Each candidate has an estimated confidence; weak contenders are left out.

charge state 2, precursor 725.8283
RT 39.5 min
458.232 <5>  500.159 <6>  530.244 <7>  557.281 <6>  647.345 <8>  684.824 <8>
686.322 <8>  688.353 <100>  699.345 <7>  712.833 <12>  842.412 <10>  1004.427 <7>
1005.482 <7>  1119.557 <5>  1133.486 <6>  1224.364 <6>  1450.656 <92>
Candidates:
- ESAASYGVEPNGGGR | 90%
Calculated mass: 1449.6484 Da
Error: -4.4 ppm
Intensity explained: 41%
Cleavages seen: 4 of 14
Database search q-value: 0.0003
Protein match: U62 family protease subunit B (CPM_0476, A0A1N5T917)
Stretches of unproven order: E1-S5, G7-V8, P10-R15
Annotation:
  557.281 y6
  686.322 y7
  842.412 y9
  1005.482 y10
  1450.656 prec

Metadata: Sample: Cuniculiplasma divulgatum. Conditions of this sample: strain: S5 (JCM 30642T); material: cells; medium: modified DSMZ medium 88. Digestion of the proteins employed trypsin.